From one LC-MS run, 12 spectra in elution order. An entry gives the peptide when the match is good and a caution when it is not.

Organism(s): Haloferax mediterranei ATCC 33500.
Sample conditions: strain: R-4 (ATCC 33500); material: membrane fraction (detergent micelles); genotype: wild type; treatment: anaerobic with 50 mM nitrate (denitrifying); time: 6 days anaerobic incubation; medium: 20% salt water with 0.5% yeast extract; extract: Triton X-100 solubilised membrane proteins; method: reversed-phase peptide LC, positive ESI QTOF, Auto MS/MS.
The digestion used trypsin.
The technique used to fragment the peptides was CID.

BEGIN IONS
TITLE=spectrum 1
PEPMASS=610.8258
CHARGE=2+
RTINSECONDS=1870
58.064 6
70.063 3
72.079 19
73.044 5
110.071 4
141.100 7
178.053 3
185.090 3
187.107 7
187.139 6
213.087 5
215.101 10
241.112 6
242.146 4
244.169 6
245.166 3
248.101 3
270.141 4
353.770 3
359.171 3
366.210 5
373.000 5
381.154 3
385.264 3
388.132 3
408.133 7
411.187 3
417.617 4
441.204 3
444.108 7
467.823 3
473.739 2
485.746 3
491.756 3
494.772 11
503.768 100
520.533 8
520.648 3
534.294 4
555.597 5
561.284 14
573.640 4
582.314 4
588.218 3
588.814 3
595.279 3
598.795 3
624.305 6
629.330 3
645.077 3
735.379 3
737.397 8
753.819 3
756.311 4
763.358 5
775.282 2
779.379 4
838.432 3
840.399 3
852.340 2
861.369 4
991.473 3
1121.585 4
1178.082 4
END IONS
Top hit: VDPATLNEHPK
P(correct): 90%
Assignments:
* 503.768 = y9++
* 72.079 = Imm-V
* 561.284 = y10++
* 494.772 = y9-H2O++
* 215.101 = b2
* 737.397 = y6
* 187.107 = a2
* 244.169 = y2
* 624.305 = y5
* 213.087 = int. DP
* 270.141 = int. PAT
* 110.071 = Imm-H
* 185.090 = int. DP-CO
* 838.432 = y7
* 70.063 = Imm-P
* 840.399 = b8

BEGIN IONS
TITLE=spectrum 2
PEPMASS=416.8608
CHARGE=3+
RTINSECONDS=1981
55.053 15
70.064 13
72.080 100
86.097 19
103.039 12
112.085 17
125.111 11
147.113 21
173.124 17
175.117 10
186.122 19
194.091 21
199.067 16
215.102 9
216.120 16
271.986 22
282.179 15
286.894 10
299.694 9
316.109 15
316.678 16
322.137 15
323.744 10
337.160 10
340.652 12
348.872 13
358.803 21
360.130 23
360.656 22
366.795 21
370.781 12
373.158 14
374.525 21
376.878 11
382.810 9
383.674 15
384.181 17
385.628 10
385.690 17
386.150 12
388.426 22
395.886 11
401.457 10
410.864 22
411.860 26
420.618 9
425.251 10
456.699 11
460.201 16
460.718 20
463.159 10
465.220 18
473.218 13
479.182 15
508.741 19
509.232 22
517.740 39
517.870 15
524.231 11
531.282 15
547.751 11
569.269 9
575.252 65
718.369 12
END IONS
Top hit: no confident match

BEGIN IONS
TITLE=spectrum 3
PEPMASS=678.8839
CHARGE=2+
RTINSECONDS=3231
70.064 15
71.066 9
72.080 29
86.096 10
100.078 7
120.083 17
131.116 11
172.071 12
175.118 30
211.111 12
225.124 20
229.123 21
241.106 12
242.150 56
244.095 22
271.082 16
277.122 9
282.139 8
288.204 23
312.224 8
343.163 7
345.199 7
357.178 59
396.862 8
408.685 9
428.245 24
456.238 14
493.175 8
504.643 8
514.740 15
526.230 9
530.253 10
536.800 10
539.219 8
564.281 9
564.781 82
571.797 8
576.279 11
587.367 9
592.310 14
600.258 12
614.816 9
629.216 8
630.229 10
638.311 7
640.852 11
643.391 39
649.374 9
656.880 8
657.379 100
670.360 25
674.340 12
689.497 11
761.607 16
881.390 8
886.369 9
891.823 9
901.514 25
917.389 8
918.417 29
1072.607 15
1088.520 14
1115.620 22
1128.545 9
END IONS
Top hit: LQDVSK[Carbamyl]GINALR
P(correct): 90%
Assignments:
* 357.178 = b3
* 242.150 = b2
* 643.391 = y6
* 175.118 = y1
* 72.080 = Imm-V
* 670.360 = parent-NH3++
* 901.514 = y8
* 288.204 = y2
* 1115.620 = y10
* 225.124 = b2-NH3
* 456.238 = b4
* 86.096 = Imm-L/I
* 343.163 = int. QDV

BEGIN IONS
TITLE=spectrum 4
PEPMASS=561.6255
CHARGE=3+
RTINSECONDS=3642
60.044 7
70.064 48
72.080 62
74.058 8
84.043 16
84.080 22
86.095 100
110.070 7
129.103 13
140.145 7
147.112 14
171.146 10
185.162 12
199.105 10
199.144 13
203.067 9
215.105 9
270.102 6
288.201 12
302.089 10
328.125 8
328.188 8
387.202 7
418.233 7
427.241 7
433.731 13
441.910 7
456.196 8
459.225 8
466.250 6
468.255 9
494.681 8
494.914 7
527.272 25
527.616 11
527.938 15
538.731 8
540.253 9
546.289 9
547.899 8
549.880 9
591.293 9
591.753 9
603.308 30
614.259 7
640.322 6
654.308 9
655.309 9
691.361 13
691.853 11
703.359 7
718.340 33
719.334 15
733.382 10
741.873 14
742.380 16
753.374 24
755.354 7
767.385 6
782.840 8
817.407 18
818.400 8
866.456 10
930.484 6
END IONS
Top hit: VVGPDGEVIVN[Deamidated]GEEIR
P(correct): 99%
Assignments:
* 86.095 = Imm-L/I
* 72.080 = Imm-V
* 70.064 = Imm-P
* 718.340 = y6
* 603.308 = y5
* 753.374 = b8
* 817.407 = y7
* 84.043 = Imm-E-H2O
* 199.144 = b2
* 288.201 = y2
* 171.146 = a2
* 866.456 = b9
* 546.289 = y4
* 654.308 = b7
* 328.188 = int. IVN[Deamidated]
* 930.484 = y8

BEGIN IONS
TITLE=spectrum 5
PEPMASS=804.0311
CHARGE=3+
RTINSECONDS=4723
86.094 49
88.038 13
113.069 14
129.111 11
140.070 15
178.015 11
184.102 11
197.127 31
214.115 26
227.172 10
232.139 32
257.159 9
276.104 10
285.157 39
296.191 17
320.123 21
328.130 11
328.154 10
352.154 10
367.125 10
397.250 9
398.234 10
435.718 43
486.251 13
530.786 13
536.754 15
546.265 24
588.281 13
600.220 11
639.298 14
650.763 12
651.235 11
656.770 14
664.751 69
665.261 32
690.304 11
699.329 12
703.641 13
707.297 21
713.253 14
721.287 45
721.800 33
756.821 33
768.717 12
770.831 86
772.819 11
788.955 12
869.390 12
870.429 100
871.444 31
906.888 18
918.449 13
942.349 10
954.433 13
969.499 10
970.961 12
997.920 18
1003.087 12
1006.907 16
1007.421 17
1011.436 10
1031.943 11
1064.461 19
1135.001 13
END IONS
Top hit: AAAAIEAGDFDEEIVPVETPDGR with a calcium ion in place of two protons (+37.947 Da); the site is not settled
P(correct): 40%
Lower-ranked matches: something unlisted, probability 60%
Assignments:
* 870.429 = y8
* 86.094 = Imm-L/I
* 435.718 = y8++
* 285.157 = b4
* 232.139 = y2
* 214.115 = b3
* 320.123 = int. GDF
* 906.888 = y16++
* 997.920 = y18-H2O++
* 1006.907 = y18++
* 639.298 = int. PVETPD
* 88.038 = Imm-D
* 129.111 = Imm-R
* 969.499 = y9
* 398.234 = b5
* 257.159 = a4

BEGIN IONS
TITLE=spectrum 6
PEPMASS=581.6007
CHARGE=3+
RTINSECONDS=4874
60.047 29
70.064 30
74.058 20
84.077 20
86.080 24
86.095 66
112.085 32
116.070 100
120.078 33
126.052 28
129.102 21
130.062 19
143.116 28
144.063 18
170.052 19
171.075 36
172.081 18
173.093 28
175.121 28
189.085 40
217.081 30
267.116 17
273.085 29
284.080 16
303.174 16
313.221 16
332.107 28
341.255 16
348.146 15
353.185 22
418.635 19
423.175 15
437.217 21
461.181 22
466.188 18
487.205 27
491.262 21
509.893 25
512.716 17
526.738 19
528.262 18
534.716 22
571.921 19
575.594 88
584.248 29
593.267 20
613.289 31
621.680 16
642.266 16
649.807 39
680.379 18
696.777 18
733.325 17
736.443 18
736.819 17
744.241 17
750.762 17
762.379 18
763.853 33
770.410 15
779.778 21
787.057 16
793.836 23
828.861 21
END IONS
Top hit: unknown

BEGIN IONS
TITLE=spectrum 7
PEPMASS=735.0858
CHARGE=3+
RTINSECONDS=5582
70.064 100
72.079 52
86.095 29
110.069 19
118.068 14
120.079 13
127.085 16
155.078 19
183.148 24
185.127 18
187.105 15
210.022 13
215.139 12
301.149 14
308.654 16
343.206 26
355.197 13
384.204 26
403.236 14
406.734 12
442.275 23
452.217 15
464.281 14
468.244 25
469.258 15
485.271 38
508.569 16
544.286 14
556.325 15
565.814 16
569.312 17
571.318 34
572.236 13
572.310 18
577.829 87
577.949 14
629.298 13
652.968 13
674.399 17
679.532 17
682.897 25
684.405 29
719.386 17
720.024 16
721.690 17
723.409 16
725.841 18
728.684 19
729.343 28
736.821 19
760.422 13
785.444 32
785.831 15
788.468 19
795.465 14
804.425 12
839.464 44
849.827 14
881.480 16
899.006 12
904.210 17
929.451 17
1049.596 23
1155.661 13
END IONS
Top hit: TGVNLSGPIPLPTK[Carbamyl]TLEVPAR
P(correct): 40%
Lower-ranked matches: something unlisted, probability 60%
Assignments:
* 70.064 = Imm-P
* 577.829 = y10++
* 72.079 = Imm-V
* 839.464 = b9
* 485.271 = b5
* 571.318 = y5
* 785.444 = y7
* 684.405 = y6
* 86.095 = Imm-L/I
* 343.206 = y3
* 682.897 = y12++
* 468.244 = b5-NH3
* 442.275 = y4
* 1049.596 = b11
* 572.310 = b6
* 569.312 = y10-NH3++
* 881.480 = b17++
* 355.197 = int. LSGP
* 760.422 = b15++
* 215.139 = int. TL

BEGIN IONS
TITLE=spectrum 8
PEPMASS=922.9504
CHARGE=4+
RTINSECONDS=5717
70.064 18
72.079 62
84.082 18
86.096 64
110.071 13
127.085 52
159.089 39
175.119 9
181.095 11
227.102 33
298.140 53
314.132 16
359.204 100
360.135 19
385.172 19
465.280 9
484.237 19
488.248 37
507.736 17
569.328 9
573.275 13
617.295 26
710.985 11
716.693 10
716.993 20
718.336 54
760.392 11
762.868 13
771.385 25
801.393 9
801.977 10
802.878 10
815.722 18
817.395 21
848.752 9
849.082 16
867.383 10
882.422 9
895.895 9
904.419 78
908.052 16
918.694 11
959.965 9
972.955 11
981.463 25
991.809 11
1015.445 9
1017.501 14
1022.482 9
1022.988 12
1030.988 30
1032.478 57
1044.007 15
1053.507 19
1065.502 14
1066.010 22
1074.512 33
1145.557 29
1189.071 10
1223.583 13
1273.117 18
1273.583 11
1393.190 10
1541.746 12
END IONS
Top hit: TLIHGEDDEHSLDGITGK[Carbamyl]VSPEAVLQWTEEPSR
P(correct): 35%
Lower-ranked matches: something unlisted, probability 65%
Assignments:
* 359.204 = y3
* 904.419 = y7
* 86.096 = Imm-L/I
* 72.079 = Imm-V
* 1032.478 = y8
* 718.336 = y6
* 298.140 = int. PEA
* 159.089 = Imm-W
* 488.248 = y4
* 227.102 = int. PE
* 1074.512 = b20++
* 1030.988 = b19++
* 1145.557 = y9
* 617.295 = y5
* 981.463 = b18++
* 771.385 = y13++
* 1066.010 = b20-NH3++
* 385.172 = int. SPEA
* 815.722 = b23+++
* 70.064 = Imm-P
* 507.736 = y8-H2O++
* 314.132 = int. SPE
* 849.082 = b24+++ M+1
* 1065.502 = b20-H2O++
* 110.071 = Imm-H
* 573.275 = y9++
* 762.868 = y13-NH3++
* 1541.746 = y13
* 1022.988 = b19-NH3++ M+1
* 918.694 = parent-NH3++++
* 972.955 = b18-NH3++
* 1393.190 = b26++
* 175.119 = y1
* 465.280 = b4
* 1015.445 = y8-NH3
* 1022.482 = b19-NH3++
* 848.752 = b24+++

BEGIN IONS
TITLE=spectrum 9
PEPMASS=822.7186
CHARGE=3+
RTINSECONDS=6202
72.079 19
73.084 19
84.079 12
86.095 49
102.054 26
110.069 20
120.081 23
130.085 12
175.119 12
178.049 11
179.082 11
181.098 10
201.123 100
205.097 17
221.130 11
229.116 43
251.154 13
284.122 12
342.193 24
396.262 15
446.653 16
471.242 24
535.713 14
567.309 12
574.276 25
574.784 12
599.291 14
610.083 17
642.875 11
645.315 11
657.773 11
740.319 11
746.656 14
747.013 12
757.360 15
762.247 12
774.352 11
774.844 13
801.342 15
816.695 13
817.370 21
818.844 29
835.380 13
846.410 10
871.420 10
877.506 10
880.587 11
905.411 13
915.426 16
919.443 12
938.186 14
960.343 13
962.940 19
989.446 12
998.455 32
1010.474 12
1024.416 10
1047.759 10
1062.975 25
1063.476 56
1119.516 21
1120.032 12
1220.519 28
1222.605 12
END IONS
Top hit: DIIEADAFIHVGEDFQPWADR + a sodium ion in place of a proton (+21.982 Da) (site open)
P(correct): 90%
Assignments:
* 201.123 = a2
* 1063.476 = y18++ M+1
* 86.095 = Imm-L/I
* 229.116 = b2
* 998.455 = y17++
* 1220.519 = y10
* 102.054 = Imm-E
* 1062.975 = y18++
* 574.276 = b10++
* 471.242 = b4
* 120.081 = Imm-F
* 1119.516 = y19++
* 110.069 = Imm-H
* 962.940 = y16++
* 72.079 = Imm-V
* 989.446 = y17-H2O++
* 175.119 = y1
* 919.443 = y7
* 1010.474 = b9
* 774.352 = b14++
* 181.098 = y3++

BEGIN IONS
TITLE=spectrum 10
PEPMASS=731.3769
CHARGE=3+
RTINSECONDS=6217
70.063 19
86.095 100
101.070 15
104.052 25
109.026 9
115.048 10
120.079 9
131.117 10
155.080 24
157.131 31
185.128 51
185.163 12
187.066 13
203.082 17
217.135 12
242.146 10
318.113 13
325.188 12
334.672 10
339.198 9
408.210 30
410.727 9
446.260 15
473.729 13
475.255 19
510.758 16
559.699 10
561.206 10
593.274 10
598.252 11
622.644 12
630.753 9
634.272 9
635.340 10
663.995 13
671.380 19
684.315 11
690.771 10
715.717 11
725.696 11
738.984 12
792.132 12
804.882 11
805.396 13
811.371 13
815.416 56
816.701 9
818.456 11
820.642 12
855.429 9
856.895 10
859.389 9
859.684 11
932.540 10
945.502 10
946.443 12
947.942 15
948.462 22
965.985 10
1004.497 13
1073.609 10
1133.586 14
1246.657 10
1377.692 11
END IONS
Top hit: ALLGQTEIDLGIMPGWGGSVR with a sodium ion in place of a proton (+21.982 Da) (unlocalised)
P(correct): 40%
Lower-ranked matches: something unlisted, probability 60%
Assignments:
* 86.095 = Imm-L/I
* 815.416 = y8
* 185.128 = b2
* 157.131 = a2
* 408.210 = y8++
* 104.052 = Imm-M
* 155.080 = int. PG
* 70.063 = Imm-P
* 475.255 = y5
* 947.942 = y18++
* 101.070 = Imm-Q
* 1133.586 = b11
* 1004.497 = y19++
* 473.729 = y9++
* 946.443 = y9
* 804.882 = y15++
* 1377.692 = b13
* 725.696 = parent-NH3+++
* 1246.657 = b12
* 115.048 = int. GG
* 855.429 = y16++

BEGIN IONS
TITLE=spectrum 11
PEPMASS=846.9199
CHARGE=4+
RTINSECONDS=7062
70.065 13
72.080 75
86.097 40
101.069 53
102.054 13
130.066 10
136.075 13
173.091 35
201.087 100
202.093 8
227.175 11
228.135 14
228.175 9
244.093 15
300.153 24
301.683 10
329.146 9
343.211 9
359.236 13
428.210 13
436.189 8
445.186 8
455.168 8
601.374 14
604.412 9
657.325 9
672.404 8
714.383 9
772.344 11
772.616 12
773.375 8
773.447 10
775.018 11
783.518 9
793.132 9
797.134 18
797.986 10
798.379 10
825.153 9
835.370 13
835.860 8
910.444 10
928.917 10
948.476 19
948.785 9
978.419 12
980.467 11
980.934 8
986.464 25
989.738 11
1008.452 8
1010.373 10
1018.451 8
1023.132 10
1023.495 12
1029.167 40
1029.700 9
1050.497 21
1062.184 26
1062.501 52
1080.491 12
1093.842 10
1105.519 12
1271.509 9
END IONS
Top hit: AEVQDIDEIIVSLGANYAAEQDQTTAIEALR with a potassium ion in place of a proton (+37.956 Da) (unlocalised)
P(correct): 40%
Lower-ranked matches: something unlisted, probability 60%
Assignments:
* 201.087 = b2
* 72.080 = Imm-V
* 101.069 = Imm-Q
* 86.097 = Imm-L/I
* 173.091 = a2
* 300.153 = b3
* 601.374 = y5
* 102.054 = Imm-E
* 359.236 = y3
* 428.210 = b4
* 136.075 = Imm-Y
* 1080.491 = y20++
* 773.447 = y7
* 672.404 = y6

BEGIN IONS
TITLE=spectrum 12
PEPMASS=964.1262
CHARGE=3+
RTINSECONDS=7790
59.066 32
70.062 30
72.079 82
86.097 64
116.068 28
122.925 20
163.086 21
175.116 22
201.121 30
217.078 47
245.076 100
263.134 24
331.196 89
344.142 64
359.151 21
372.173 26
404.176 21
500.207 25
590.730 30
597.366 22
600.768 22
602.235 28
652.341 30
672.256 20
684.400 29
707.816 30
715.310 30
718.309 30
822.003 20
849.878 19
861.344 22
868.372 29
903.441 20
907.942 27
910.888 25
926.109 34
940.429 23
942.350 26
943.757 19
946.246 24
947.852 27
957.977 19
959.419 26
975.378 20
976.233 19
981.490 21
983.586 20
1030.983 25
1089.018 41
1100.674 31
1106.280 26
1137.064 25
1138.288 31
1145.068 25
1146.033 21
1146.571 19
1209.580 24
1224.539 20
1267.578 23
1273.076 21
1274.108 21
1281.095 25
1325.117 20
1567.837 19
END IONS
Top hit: DEVEELVDFIDSYESVGVVGVAGIPSK with a calcium ion in place of two protons (+37.947 Da) (unlocalised)
P(correct): 40%
Lower-ranked matches: something unlisted, probability 60%
Assignments:
* 245.076 = b2
* 331.196 = y3
* 72.079 = Imm-V
* 344.142 = b3
* 86.097 = Imm-L/I
* 217.078 = a2
* 70.062 = Imm-P
* 715.310 = b6
* 602.235 = b5
* 907.942 = y18++
* 372.173 = int. EEL
* 1145.068 = y22++
* 1209.580 = y23++
* 1274.108 = y24++
* 981.490 = y19++
* 983.586 = y11